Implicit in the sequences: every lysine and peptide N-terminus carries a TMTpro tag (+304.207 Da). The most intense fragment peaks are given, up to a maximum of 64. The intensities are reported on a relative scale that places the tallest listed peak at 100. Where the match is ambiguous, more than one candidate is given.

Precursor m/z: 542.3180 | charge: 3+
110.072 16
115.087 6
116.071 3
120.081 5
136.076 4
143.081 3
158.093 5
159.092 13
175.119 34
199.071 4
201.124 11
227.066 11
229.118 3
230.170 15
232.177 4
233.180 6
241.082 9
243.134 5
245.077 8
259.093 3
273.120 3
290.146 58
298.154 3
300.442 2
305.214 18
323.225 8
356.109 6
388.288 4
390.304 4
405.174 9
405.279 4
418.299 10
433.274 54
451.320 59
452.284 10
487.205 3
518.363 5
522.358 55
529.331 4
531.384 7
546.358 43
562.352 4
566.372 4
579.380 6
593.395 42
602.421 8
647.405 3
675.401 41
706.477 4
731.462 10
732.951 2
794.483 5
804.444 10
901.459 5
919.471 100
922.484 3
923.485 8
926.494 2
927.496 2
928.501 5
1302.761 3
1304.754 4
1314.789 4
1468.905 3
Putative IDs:
1. QLEEDIAAK 99%
Mods: only the fixed ones
Chemical formula: C59[13C]14H123N13[15N]4O23
Calculated monoisotopic mass: 1623.9329 Da
Precursor error: -0.4 ppm
Share of listed intensity explained: 62%
Bond coverage: 8 of 8
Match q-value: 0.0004
Protein: Isoform 6 of Tropomyosin alpha-1 chain (TPM1, P09493-6)
Organism: Homo sapiens
Neutral mass: 1623.932 Da
Marked peaks:
internal-AA-CO 115.087
internal-AA 143.081
internal-DI-CO 201.124
internal-ED-H2O 227.066
internal-DI 229.118
internal-EE-H2O 241.082
internal-LE 243.134
internal-ED 245.077
internal-EE 259.093
cleaved tag 305.214
a1 405.279
b1 433.274
y1 451.320
internal-LEED 487.205
a2 518.363
y2 522.358
b2-NH3 529.331
b2 546.358
y3 593.395
a3 647.405
b3 675.401
y4 706.477
b4 804.444
b5-H2O 901.459
b5 919.471

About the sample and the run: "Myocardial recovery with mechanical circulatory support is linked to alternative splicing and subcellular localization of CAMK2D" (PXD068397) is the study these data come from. Sample origin: Homo sapiens. The digesting enzyme was trypsin. The spectra were recorded on Q Exactive HF-X. The peak lists were processed by MaxQuant, which moves fragments of known charge to their 1+ m/z.